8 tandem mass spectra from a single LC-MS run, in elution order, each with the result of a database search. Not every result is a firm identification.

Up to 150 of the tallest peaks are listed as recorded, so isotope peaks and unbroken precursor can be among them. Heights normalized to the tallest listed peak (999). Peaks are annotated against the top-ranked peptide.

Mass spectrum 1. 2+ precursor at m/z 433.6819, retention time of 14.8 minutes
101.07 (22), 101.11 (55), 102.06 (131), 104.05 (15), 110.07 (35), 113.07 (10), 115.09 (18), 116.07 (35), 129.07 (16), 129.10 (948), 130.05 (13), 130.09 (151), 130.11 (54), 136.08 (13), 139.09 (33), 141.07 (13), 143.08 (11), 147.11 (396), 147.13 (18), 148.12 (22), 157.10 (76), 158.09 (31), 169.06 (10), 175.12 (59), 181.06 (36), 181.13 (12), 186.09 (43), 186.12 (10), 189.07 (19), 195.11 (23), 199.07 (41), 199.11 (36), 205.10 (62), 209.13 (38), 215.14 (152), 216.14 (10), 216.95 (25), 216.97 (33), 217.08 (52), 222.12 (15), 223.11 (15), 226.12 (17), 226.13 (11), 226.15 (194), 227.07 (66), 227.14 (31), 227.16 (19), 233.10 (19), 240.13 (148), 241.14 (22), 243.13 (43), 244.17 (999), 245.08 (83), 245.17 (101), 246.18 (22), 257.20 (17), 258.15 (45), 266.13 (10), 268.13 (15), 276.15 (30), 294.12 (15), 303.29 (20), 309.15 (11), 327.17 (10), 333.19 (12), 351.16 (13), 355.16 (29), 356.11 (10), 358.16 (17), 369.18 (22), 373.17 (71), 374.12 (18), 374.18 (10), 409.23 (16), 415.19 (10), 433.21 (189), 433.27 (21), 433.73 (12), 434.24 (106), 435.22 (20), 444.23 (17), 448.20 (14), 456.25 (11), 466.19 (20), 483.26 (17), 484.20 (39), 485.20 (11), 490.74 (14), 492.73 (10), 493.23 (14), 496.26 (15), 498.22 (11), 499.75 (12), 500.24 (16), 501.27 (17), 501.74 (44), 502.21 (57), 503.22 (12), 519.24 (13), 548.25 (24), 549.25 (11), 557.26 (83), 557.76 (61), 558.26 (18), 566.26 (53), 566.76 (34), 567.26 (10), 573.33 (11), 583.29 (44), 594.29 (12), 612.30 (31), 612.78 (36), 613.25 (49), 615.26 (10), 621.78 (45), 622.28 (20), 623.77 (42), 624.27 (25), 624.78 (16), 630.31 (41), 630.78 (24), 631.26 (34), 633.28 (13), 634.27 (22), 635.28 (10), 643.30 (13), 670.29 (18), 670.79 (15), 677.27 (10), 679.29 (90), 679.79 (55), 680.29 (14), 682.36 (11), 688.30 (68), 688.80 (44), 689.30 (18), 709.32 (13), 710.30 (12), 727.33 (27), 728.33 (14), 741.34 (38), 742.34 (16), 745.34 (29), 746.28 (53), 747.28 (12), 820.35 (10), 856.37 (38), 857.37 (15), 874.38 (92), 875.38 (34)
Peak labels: y(1) = 147.11 | y(2) = 276.15 | y(4) = 448.20 | y(6) = 634.27 | b(2) = 233.10 | y(1)-H2O = 129.10 | y(1)-NH3 = 130.09 | y(2)-H2O = 258.15 | y(3)-H2O = 373.17 | a(2) = 205.10 | immonium K = 101.11 | immonium E = 102.06 | immonium M = 104.05 | y(1)-H2O isotope = 130.11 | y(1) isotope = 148.12 | y(3)-H2O isotope = 374.18 | y(6) isotope = 635.28
Top hit: TMADGN(deam)EK
How sure: uncertain, 45%
Precursor neutral mass: 865.349 Da

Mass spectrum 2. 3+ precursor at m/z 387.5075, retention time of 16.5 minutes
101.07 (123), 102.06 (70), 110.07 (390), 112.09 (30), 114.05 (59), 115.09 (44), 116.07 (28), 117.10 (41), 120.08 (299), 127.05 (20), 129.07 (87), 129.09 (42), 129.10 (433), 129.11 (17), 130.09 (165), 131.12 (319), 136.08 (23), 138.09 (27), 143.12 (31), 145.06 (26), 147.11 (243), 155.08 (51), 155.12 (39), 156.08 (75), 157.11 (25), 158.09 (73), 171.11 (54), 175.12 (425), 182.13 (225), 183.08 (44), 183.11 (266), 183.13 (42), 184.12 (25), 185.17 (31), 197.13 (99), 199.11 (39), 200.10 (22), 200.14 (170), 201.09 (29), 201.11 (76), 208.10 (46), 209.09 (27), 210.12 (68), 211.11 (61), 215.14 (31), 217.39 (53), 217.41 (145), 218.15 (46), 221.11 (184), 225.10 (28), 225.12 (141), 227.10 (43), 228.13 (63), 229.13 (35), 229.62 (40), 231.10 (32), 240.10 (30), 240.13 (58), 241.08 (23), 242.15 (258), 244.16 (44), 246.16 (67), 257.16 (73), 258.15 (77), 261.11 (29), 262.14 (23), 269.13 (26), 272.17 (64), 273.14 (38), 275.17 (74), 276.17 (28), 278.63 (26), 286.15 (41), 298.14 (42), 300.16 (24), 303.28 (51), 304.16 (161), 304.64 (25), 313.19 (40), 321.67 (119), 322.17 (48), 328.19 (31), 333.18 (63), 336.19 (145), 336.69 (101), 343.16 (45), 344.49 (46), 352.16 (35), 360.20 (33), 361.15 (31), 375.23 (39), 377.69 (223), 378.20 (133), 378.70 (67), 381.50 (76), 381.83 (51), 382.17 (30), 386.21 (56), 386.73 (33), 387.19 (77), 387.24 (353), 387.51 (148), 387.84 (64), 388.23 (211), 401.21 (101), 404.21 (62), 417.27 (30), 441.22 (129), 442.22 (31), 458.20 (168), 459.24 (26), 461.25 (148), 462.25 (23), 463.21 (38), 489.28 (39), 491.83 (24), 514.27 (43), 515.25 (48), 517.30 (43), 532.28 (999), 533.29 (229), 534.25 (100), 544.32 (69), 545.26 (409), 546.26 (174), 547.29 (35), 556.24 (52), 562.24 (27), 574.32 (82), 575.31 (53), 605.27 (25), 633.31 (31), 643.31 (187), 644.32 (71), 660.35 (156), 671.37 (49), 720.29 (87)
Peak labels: y(1) = 175.12 | y(2) = 304.16 | y(3) = 441.22 | y(3)^2+ = 221.11 | y(4) = 556.24 | y(4)^2+ = 278.63 | y(5)^2+ = 352.16 | y(8)^3+ = 344.49 | b(2) = 286.15 | b(4) = 458.20 | b(5) = 605.27 | b(6) = 720.29 | y(1)-H2O = 157.11 | y(1)-NH3 = 158.09 | b(2)-NH3 = 269.13 | a(1) = 102.06 | parent-H2O^3+ = 381.50 | parent^3+ = 387.51 | immonium H = 110.07 | immonium R-NH3 = 112.09 | immonium F = 120.08 | immonium R = 129.11 | parent-H2O^3+ isotope = 381.83 | parent-H2O^3+ 2nd isotope = 382.17 | parent^3+ isotope = 387.84 | y(3) isotope = 442.22
Top hit: ERGDFN(deam)HER
How sure: secure, 99%
Error: +0.0 ppm
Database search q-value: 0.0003
Source protein: Sodium/potassium-transporting ATPase subunit beta-1 (ATP1B1, P05026)
Precursor neutral mass: 1159.501 Da

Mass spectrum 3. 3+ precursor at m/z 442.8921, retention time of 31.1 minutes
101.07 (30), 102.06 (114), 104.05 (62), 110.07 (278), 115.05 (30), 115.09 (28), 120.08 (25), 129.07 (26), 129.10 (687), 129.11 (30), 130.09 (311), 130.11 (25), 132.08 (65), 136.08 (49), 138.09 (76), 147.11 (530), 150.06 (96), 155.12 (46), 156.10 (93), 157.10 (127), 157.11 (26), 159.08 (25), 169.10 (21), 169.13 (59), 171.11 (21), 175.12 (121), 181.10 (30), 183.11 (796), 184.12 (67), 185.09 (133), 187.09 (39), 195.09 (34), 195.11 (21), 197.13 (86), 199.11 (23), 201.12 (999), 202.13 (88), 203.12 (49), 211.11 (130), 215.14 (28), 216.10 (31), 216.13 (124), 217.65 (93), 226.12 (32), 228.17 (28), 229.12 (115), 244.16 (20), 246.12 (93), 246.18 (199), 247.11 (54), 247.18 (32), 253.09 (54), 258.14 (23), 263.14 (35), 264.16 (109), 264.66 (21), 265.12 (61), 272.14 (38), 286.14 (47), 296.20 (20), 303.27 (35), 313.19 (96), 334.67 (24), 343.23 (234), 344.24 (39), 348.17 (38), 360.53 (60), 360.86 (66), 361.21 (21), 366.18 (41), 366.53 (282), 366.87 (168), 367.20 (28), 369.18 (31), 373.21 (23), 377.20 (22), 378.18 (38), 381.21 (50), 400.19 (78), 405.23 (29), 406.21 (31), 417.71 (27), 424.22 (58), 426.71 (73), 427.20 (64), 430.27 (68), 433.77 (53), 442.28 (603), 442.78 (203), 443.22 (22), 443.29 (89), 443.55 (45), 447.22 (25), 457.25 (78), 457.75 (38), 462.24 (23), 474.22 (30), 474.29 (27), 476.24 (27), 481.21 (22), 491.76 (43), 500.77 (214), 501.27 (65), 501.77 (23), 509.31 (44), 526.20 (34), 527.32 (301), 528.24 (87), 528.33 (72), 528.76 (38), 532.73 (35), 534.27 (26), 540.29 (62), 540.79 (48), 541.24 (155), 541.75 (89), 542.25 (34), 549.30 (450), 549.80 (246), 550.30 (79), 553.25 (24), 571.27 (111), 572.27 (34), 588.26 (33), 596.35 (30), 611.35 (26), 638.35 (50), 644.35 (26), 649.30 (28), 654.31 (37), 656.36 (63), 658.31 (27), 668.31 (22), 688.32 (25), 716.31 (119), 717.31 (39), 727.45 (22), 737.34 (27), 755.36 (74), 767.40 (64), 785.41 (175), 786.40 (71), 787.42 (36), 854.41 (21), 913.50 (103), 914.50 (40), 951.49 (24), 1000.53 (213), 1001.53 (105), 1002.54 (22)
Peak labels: y(1) = 147.11 | y(2) = 246.18 | y(3) = 361.21 | y(4) = 474.29 | y(5) = 611.35 | y(9)^3+ = 348.17 | b(3) = 400.19 | b(5) = 588.26 | b(6) = 716.31 | b(7)^2+ = 427.20 | b(9)^2+ = 541.24 | y(1)-H2O = 129.10 | y(1)-NH3 = 130.09 | y(2)-H2O = 228.17 | b(9)-NH3^2+ = 532.73 | a(1) = 129.11 | a(6) = 688.32 | immonium Q = 101.07 | immonium M = 104.05 | immonium H = 110.07 | y(1)-H2O isotope = 130.11 | y(2) isotope = 247.18 | b(9)^2+ isotope = 541.75 | b(9)^2+ 2nd isotope = 542.25 | b(6) isotope = 717.31
Top hit: RQN(deam)MGQHLDVK
How sure: probable, 90%
Alternative assignments: RQ(deam)NMGQHLDVK (outside chance, 10%)
Error: +2.6 ppm
Source protein: Plasma membrane calcium-transporting ATPase 4 (ATP2B4, P23634)
Precursor neutral mass: 1325.654 Da

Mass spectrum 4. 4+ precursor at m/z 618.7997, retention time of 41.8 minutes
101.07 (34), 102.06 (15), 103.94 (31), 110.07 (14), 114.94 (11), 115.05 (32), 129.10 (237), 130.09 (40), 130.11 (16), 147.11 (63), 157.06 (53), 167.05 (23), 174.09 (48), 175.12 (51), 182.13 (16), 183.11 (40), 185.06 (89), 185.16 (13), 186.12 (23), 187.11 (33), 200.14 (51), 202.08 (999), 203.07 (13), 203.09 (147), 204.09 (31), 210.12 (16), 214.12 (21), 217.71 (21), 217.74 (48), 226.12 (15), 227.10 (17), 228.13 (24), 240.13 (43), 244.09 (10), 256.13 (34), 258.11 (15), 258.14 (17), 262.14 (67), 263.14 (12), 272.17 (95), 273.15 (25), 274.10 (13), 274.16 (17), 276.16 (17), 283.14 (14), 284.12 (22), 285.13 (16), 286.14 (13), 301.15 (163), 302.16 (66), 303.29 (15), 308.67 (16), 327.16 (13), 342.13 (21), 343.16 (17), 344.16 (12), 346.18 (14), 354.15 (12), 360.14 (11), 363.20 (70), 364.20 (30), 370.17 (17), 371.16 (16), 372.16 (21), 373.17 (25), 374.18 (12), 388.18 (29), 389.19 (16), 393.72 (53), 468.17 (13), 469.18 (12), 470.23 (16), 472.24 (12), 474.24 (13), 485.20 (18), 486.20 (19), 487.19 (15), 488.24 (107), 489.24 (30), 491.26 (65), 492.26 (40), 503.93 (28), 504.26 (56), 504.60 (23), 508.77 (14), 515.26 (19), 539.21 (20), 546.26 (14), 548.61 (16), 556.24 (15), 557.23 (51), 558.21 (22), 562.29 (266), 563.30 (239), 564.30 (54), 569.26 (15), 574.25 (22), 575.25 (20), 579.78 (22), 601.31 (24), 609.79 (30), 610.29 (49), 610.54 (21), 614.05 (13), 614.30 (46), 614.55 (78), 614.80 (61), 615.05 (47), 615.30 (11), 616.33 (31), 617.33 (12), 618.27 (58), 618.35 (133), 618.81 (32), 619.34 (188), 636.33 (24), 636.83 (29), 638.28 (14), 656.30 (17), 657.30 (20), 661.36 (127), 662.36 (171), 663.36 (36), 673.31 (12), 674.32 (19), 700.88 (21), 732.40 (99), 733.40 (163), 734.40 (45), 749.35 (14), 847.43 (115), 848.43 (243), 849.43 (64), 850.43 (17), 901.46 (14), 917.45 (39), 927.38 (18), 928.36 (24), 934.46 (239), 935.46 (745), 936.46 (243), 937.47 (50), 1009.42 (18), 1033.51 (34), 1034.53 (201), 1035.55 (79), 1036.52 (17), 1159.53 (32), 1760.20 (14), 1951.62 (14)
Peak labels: y(1) = 147.11 | y(2) = 262.14 | y(4) = 488.24 | y(5) = 616.33 | y(5)^2+ = 308.67 | y(7)^2+ = 393.72 | y(8) = 901.46 | y(9)^2+ = 515.26 | y(10)^2+ = 579.78 | y(11)^2+ = 636.33 | b(2) = 228.13 | y(1)-H2O = 129.10 | y(1)-NH3 = 130.09 | y(3)-H2O = 373.17 | y(4)-H2O = 470.23 | b(2)-H2O = 210.12 | b(8)-H2O = 927.38 | b(8)-NH3 = 928.36 | a(1) = 101.07 | a(2) = 200.14 | parent-H2O^4+ = 614.30 | parent-NH3^4+ = 614.55 | immonium E = 102.06 | y(1)-H2O isotope = 130.11 | y(2) isotope = 263.14 | y(4) isotope = 489.24 | parent-NH3^4+ isotope = 614.80 | parent-NH3^4+ 2nd isotope = 615.05 | y(5) isotope = 617.33 | y(11)^2+ isotope = 636.83
Top hit: QVEKN(deam)DDDQKIEQDGIKPEDK
How sure: probable, 85%
Error: +1.3 ppm
Source protein: Neuromodulin (GAP43, P17677)
Precursor neutral mass: 2471.170 Da

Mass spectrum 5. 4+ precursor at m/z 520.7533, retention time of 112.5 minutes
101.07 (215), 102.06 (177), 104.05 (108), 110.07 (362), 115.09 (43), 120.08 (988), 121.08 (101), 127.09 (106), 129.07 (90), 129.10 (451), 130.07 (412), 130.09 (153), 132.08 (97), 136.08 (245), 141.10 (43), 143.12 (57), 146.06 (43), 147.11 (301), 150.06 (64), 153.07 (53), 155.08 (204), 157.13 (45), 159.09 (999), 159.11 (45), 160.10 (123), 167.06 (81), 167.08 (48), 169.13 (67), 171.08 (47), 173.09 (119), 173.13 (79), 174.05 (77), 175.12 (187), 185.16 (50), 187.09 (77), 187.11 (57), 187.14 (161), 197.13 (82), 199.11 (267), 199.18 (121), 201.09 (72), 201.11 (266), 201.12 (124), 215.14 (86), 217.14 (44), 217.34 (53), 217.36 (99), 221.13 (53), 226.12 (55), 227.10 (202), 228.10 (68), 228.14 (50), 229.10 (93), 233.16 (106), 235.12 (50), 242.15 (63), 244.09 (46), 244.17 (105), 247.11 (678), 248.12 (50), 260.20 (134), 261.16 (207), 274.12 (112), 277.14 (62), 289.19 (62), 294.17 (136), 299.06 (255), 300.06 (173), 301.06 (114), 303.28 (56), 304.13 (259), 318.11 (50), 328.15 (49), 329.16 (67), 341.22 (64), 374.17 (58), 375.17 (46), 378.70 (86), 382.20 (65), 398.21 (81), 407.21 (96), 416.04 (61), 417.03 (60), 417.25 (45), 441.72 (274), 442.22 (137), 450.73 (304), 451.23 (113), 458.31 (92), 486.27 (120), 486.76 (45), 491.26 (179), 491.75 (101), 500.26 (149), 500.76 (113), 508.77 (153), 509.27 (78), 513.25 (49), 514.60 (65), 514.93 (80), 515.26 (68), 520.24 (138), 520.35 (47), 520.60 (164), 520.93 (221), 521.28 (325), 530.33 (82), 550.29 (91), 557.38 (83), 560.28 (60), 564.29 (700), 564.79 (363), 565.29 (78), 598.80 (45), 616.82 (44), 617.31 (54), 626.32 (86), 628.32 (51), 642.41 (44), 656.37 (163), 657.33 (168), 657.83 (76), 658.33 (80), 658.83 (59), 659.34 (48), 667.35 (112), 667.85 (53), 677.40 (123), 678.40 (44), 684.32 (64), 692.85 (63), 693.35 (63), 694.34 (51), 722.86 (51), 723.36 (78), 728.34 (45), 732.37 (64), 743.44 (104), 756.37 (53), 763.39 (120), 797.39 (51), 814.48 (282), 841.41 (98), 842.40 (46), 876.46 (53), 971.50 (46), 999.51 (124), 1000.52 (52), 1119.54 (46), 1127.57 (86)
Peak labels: y(1) = 150.06 | y(2) = 247.11 | y(3) = 304.13 | b(2) = 294.17 | b(5) = 657.33 | b(5)^2+ = 329.16 | b(6)^2+ = 378.70 | b(7)^2+ = 407.21 | b(8)^2+ = 450.73 | b(9) = 999.51 | b(9)^2+ = 500.26 | b(10) = 1127.57 | b(10)^2+ = 564.29 | b(12)^2+ = 692.85 | y(2)-H2O = 229.10 | b(2)-NH3 = 277.14 | b(3)-H2O^2+ = 187.11 | b(8)-H2O^2+ = 441.72 | b(9)-H2O^2+ = 491.26 | immonium Q = 101.07 | immonium E = 102.06 | immonium M = 104.05 | immonium H = 110.07 | immonium F = 120.08 | immonium W = 159.09 | immonium F isotope = 121.08 | immonium W isotope = 160.10 | y(2) isotope = 248.12 | b(8)-H2O^2+ isotope = 442.22 | b(8)^2+ isotope = 451.23 | b(9)-H2O^2+ isotope = 491.75 | b(9)^2+ isotope = 500.76 | b(10)^2+ isotope = 564.79 | b(10)^2+ 2nd isotope = 565.29 | b(5) isotope = 658.33 | b(12)^2+ isotope = 693.35 | b(9) isotope = 1000.52
Top hit: HRPHEVGSVQWAGSTFGPM
How sure: secure, 99%
Error: +4.6 ppm
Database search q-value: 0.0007
Source protein: Beta-adducin (ADD2, P35612)
Precursor neutral mass: 2078.984 Da

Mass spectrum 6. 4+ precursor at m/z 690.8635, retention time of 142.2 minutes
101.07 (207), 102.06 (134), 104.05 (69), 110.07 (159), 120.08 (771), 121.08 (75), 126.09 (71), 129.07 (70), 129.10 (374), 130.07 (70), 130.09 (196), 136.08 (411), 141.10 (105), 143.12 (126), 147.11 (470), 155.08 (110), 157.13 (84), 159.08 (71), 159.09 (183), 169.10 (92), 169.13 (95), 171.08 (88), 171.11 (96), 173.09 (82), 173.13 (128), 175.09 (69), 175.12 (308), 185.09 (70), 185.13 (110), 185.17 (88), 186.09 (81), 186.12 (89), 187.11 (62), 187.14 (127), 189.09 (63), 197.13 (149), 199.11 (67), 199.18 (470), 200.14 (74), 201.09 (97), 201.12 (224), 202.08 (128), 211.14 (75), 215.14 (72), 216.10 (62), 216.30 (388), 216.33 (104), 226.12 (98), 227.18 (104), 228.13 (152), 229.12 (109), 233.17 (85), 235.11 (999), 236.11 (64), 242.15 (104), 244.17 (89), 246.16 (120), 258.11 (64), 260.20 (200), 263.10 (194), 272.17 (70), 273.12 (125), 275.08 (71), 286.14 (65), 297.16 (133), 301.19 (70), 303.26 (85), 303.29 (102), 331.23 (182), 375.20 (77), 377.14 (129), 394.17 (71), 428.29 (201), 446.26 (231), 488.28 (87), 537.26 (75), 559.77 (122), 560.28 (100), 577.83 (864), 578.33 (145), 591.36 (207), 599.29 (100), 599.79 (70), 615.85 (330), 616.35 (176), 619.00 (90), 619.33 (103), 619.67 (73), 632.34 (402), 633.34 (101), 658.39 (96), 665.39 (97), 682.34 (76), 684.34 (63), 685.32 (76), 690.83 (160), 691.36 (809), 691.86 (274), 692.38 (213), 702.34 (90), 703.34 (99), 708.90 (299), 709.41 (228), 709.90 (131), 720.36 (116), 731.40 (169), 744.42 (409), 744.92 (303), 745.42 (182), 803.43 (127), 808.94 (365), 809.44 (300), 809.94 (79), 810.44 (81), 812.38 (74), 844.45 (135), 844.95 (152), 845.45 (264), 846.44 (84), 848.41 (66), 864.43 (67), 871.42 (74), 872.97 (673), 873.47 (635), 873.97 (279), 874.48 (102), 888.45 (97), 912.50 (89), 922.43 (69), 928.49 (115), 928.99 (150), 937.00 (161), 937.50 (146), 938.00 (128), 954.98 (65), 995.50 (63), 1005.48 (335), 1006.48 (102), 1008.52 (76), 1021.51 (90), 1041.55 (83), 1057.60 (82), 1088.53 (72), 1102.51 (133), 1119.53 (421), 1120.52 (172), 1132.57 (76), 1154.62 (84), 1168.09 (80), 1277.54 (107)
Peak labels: y(1) = 175.12 | y(5) = 591.36 | y(7) = 803.43 | y(11)^2+ = 615.85 | y(12)^2+ = 665.39 | y(13)^2+ = 708.90 | y(14)^2+ = 744.42 | y(15)^2+ = 808.94 | y(16)^2+ = 844.45 | y(17)^2+ = 872.97 | y(18)^2+ = 937.00 | b(2) = 187.11 | b(7) = 720.36 | b(9) = 888.45 | b(11)^2+ = 537.26 | y(18)-NH3^2+ = 928.49 | b(2)-H2O = 169.10 | b(7)-H2O = 702.34 | b(9)-NH3 = 871.42 | int GAE = 258.11 | int DLG = 286.14 | int PAQ = 297.16 | immonium Q = 101.07 | immonium E = 102.06 | immonium F = 120.08 | immonium F isotope = 121.08 | y(13)^2+ isotope = 709.41 | y(13)^2+ 2nd isotope = 709.90 | y(14)^2+ isotope = 744.92 | y(14)^2+ 2nd isotope = 745.42 | y(15)^2+ isotope = 809.44 | y(15)^2+ 2nd isotope = 809.94 | y(15)^2+ 3rd isotope = 810.44 | y(16)^2+ isotope = 844.95 | y(16)^2+ 2nd isotope = 845.45 | y(17)^2+ isotope = 873.47 | y(17)^2+ 2nd isotope = 873.97 | y(17)^2+ 3rd isotope = 874.48 | y(18)-NH3^2+ isotope = 928.99 | y(18)^2+ isotope = 937.50 | y(18)^2+ 2nd isotope = 938.00
Top hit: VSTR(cit)TSSPAQGAEASVSALRPDLGFVR
How sure: outside chance, 25%
Precursor neutral mass: 2759.425 Da

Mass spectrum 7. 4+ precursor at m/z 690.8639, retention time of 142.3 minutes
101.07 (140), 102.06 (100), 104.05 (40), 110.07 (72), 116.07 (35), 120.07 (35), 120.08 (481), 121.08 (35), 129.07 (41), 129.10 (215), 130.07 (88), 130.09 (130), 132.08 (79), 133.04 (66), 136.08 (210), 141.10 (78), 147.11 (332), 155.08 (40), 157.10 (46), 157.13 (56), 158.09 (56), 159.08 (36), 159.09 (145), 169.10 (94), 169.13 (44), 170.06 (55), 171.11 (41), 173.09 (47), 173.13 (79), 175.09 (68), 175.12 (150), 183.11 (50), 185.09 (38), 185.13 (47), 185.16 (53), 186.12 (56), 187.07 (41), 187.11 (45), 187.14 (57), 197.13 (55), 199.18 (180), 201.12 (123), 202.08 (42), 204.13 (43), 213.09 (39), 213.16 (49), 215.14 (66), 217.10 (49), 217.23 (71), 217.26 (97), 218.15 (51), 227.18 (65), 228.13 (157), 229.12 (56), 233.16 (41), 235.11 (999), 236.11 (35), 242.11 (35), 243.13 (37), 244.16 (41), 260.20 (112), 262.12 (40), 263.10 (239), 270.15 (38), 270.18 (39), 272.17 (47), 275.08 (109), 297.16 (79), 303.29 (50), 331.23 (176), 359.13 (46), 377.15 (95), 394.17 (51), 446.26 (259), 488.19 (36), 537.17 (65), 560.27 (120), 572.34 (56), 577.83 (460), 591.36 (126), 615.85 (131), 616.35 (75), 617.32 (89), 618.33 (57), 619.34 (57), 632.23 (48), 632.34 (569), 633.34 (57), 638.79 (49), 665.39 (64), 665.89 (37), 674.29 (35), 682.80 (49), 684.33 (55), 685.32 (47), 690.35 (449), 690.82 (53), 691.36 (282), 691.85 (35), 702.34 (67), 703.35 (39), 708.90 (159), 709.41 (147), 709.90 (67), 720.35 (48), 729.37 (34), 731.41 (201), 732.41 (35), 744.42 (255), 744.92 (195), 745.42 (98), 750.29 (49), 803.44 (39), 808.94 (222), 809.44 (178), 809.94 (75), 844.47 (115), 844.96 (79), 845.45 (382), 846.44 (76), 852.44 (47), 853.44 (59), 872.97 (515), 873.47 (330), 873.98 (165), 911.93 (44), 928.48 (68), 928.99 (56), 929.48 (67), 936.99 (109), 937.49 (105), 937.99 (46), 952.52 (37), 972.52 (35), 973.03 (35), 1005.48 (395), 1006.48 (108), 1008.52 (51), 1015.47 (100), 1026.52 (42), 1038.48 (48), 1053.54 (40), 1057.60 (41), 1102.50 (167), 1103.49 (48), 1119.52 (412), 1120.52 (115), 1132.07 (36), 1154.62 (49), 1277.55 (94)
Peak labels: y(1) = 175.12 | y(5) = 591.36 | y(7) = 803.44 | y(10)^2+ = 572.34 | y(11)^2+ = 615.85 | y(12)^2+ = 665.39 | y(13)^2+ = 708.90 | y(14)^2+ = 744.42 | y(15)^2+ = 808.94 | y(16)^2+ = 844.47 | y(17)^2+ = 872.97 | b(2) = 187.11 | b(6) = 632.34 | y(1)-NH3 = 158.09 | y(18)-H2O^2+ = 928.48 | b(2)-H2O = 169.10 | b(3)-H2O = 270.15 | b(7)-NH3 = 702.34 | immonium E = 102.06 | immonium F = 120.08 | immonium F isotope = 121.08 | y(11)^2+ isotope = 616.35 | b(6) isotope = 633.34 | y(12)^2+ isotope = 665.89 | b(7)-NH3 isotope = 703.35 | y(13)^2+ isotope = 709.41 | y(14)^2+ isotope = 744.92 | y(15)^2+ isotope = 809.44 | y(15)^2+ 2nd isotope = 809.94 | y(17)^2+ isotope = 873.47 | y(17)^2+ 2nd isotope = 873.98 | y(18)-H2O^2+ isotope = 928.99
Top hit: VSTRTSSPAQ(deam)GAEASVSALRPDLGFVR
How sure: favoured, 65%
Alternative assignments: VSTRTSSPAQGAEASVSALRPDLGFVR as its M+1 isotope (outside chance, 25%)
Source protein: Plasmolipin (PLLP, Q9Y342)
Precursor neutral mass: 2759.426 Da

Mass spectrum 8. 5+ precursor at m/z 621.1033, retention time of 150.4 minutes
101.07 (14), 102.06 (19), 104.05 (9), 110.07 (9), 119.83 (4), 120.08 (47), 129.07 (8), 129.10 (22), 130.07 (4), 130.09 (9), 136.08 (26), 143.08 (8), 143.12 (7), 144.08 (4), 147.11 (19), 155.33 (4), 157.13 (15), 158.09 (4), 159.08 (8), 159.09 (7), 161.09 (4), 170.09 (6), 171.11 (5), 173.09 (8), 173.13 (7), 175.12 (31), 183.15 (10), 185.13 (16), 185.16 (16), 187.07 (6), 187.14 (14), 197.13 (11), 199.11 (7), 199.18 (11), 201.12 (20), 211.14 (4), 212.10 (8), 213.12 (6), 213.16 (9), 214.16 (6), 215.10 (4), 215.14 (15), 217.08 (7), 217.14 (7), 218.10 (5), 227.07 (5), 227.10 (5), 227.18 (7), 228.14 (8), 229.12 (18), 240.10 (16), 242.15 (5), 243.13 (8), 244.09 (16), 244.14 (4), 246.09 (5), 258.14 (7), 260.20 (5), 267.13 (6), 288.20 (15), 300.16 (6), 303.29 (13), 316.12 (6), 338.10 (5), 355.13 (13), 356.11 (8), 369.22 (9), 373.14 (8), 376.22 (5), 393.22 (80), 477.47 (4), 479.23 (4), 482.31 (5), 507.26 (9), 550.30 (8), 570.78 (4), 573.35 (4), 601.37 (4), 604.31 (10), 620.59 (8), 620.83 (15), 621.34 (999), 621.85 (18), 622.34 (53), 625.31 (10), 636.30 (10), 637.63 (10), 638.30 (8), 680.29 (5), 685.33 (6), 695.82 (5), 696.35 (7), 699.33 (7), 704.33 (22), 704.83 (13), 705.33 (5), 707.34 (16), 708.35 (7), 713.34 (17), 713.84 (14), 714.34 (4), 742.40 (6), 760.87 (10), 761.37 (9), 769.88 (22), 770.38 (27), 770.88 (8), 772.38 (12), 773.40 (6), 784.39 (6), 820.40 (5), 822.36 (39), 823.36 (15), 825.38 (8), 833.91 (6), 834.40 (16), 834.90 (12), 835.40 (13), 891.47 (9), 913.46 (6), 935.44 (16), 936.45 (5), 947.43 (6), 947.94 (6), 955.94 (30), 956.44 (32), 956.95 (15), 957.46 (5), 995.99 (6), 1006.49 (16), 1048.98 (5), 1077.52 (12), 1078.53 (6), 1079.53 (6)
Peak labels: y(1) = 147.11 | y(3) = 376.22 | y(4) = 507.26 | y(5) = 636.30 | y(6) = 707.34 | y(7) = 822.36 | y(8) = 935.44 | y(9) = 1006.49 | y(10) = 1077.52 | b(2)^2+ = 129.10 | b(14)^2+ = 713.34 | b(15)^2+ = 769.88 | b(16)^2+ = 834.40 | b(18)^2+ = 955.94 | b(18)^3+ = 637.63 | y(1)-NH3 = 130.09 | y(2)-NH3 = 258.14 | y(19)-NH3^2+ = 995.99 | b(4)-H2O^2+ = 228.14 | b(14)-H2O^2+ = 704.33 | b(15)-H2O^2+ = 760.87 | b(16)-H2O^2+ = 825.38 | b(18)-NH3^2+ = 947.43 | int DLA = 300.16 | int DAE = 316.12 | int EQD-H2O = 355.13 | int EQD = 373.14 | immonium Q = 101.07 | immonium E = 102.06 | immonium M = 104.05 | immonium H = 110.07 | b(14)-H2O^2+ isotope = 704.83 | y(6) isotope = 708.35 | b(14)^2+ isotope = 713.84 | b(14)^2+ 2nd isotope = 714.34 | b(15)-H2O^2+ isotope = 761.37 | b(15)^2+ isotope = 770.38 | b(15)^2+ 2nd isotope = 770.88 | y(7) isotope = 823.36 | b(16)^2+ isotope = 834.90 | b(16)^2+ 2nd isotope = 835.40 | y(8) isotope = 936.45 | b(18)-NH3^2+ isotope = 947.94 | b(18)^2+ isotope = 956.44 | b(18)^2+ 2nd isotope = 956.95
Top hit: KKSEPSSPDHGSSTIEQDLAALDAEMTQK as its M+1 isotope
How sure: secure, 99%
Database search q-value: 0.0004
Source protein: 1-phosphatidylinositol 4,5-bisphosphate phosphodiesterase beta-1 (PLCB1, Q9NQ66)
Precursor neutral mass: 3100.480 Da (M+1 peak)

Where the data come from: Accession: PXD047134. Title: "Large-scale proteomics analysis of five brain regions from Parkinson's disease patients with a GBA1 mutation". Sample from Homo sapiens. The sample: material: brain tissue; clinical group: idiopathic Parkinson's disease. Enzyme: trypsin. The mass spectrometer used was Q Exactive HF, with HCD as the fragmentation method.